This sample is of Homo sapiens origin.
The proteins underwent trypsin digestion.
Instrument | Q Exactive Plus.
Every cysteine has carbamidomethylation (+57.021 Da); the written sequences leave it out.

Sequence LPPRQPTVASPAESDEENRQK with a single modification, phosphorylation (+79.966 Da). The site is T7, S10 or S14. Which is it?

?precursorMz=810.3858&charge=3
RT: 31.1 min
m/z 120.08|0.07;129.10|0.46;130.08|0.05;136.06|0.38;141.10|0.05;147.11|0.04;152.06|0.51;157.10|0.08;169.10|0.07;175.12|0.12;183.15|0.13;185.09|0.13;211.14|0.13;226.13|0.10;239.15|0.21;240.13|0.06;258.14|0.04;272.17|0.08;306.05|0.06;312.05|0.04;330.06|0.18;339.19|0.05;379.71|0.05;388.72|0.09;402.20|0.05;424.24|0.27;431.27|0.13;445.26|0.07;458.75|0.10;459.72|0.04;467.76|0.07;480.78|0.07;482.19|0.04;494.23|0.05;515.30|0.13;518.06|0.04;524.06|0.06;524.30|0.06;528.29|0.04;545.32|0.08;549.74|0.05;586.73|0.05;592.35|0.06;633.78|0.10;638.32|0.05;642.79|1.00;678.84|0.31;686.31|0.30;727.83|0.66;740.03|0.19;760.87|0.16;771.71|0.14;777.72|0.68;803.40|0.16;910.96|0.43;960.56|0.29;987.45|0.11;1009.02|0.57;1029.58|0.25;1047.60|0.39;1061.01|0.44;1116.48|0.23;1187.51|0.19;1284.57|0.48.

The residue carrying it is S14: LPPRQPTVASPAES(+79.97)DEENRQK. A fit to b10++ at 524.30 and b10 at 1047.60 is obtained with S14 and not with S10. There is a fit between b9++ at 480.78, b9 at 960.56 and b10 at 1047.60 and S14, and none between b9++ at 480.78, b9 at 960.56 and b10 at 1047.60 and T7.

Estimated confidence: 99%
Fragment annotation: 129.10 (y1-H2O) | 141.10 (int(PA-CO)) | 147.11 (y1) | 157.10 (int(SP-CO)) | 169.10 (int(PA)) | 183.15 (a2) | 185.09 (int(SP)) | 211.14 (b2) | 258.14 (y2-NH3) | 402.20 (y6++) | 431.27 (y3) | 445.26 (b8++) | 459.72 (y7++) | 480.78 (b9++) | 494.23 (y8-H3PO4++) | 515.30 (b10-H2O++) | 524.30 (b10++) | 528.29 (y4-NH3) | 545.32 (y4) | 592.35 (b5) | 642.79 (y11-H3PO4++) | 686.31 (y12-H3PO4++) | 777.72 (p-H3PO4+++) | 803.40 (y6) | 960.56 (b9) | 987.45 (y8-H3PO4) | 1029.58 (b10-H2O) | 1047.60 (b10) | 1061.01 (y19-H3PO4++) | 1116.48 (y9-H3PO4) | 1187.51 (y10-H3PO4) | 1284.57 (y11-H3PO4)